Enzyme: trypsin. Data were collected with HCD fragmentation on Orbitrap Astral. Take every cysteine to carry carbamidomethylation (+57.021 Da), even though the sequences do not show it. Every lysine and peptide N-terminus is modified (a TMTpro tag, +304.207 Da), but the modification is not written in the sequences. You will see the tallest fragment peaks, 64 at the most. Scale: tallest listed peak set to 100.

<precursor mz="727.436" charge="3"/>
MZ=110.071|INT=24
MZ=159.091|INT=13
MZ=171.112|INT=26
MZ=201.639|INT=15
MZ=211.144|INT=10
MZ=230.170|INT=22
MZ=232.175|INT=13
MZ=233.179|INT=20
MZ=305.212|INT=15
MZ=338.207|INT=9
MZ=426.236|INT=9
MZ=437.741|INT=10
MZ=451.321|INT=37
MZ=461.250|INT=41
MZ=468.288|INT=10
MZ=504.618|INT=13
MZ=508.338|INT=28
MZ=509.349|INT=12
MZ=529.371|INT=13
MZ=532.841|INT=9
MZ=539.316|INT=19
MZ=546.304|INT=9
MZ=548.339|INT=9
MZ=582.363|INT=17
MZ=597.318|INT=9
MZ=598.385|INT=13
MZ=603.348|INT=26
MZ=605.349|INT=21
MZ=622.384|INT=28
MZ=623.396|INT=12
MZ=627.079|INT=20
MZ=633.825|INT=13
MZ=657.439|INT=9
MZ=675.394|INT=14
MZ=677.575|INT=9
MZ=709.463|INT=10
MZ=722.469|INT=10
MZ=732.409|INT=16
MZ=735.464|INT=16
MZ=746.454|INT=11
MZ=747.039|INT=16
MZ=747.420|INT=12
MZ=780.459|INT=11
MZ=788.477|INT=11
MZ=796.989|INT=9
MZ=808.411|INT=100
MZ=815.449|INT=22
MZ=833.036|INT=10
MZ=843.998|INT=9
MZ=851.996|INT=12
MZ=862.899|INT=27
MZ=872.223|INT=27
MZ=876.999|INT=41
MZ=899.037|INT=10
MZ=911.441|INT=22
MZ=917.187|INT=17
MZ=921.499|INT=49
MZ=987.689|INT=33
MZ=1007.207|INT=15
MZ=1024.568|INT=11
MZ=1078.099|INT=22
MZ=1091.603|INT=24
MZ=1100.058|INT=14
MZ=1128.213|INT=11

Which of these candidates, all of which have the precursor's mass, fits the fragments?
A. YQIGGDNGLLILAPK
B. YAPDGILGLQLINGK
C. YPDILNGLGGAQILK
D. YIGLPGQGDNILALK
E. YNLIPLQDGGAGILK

Answer: B

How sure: 99%
Fragment assignments: tag ion at 305.212; y1 at 451.321; y2 at 508.338; b2 at 539.316; y3-NH3 at 605.349; y3 at 622.384; y4 at 735.464; b5 at 808.411; b6 at 921.499; b8 at 1091.603